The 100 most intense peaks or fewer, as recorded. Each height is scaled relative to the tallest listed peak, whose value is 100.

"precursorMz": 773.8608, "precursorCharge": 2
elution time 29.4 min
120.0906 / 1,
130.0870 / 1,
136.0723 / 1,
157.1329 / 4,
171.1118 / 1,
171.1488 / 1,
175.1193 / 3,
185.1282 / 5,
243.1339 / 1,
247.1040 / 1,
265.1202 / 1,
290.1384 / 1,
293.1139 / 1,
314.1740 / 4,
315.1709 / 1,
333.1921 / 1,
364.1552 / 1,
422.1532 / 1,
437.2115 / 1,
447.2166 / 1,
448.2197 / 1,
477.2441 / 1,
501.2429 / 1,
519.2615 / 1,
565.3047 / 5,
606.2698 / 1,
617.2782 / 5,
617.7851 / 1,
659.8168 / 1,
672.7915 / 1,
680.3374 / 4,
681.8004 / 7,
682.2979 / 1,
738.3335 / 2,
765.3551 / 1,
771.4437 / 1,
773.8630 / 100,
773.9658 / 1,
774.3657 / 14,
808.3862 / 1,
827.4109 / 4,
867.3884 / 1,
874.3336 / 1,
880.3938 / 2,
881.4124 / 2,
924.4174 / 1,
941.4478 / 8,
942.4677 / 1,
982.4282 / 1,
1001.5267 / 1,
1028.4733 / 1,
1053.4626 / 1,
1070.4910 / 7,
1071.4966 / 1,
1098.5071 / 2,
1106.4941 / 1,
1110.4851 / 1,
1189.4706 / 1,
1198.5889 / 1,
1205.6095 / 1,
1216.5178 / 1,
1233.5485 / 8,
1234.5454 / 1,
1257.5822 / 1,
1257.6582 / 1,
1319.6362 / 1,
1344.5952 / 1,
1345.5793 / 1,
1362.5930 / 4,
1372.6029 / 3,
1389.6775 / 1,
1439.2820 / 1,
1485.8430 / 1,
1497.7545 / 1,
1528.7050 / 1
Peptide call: ALEYENFDKFDR (firm, 99%)
Mods: none
Molecular formula: C70H99N17O23
Error: -1.9 ppm
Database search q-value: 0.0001
Protein: phosphoglycerate mutase (2,3-diphosphoglycerate-independent) (CEY00_Acc19094, A0A2R6QCJ5)
Fragment ions: y1 at 175.1193, y3 at 437.2115, y4 at 565.3047, y5 at 680.3374, y6 at 827.4109, y7 at 941.4478, y8 at 1070.4910, y9 at 1233.5485, y9^2 at 617.2782, y10 at 1362.5930, y10^2 at 681.8004, y11^2 at 738.3335, b2 at 185.1282, b3 at 314.1740, b5 at 606.2698, b7 at 867.3884, b8 at 982.4282, b10 at 1257.5822, b11 at 1372.6029, y7-NH3 at 924.4174, y8-NH3 at 1053.4626, y9-NH3 at 1216.5178, y10-H2O at 1344.5952, y10-NH3 at 1345.5793, y10-H2O^2 at 672.7915, a2 at 157.1329, p-NH3^2 at 765.3551, p^2 at 773.8630, internal LE at 243.1339, internal EY-CO at 265.1202, internal EY at 293.1139, internal EYE at 422.1532, y9^2 iso1 at 617.7851, y10^2 iso1 at 682.2979, p^2 iso1 at 774.3657, y8 iso1 at 1071.4966, y9 iso1 at 1234.5454

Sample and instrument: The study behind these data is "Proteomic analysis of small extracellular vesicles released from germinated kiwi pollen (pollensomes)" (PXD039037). Sample origin: Actinidia chinensis. Conditions of this sample: material: extracellular vesicles from pollen; treatment: germinated pollen; medium: germination medium (10% sucrose, boric acid, calcium nitrate). Digest: trypsin. The mass spectrometer was TripleTOF 6600.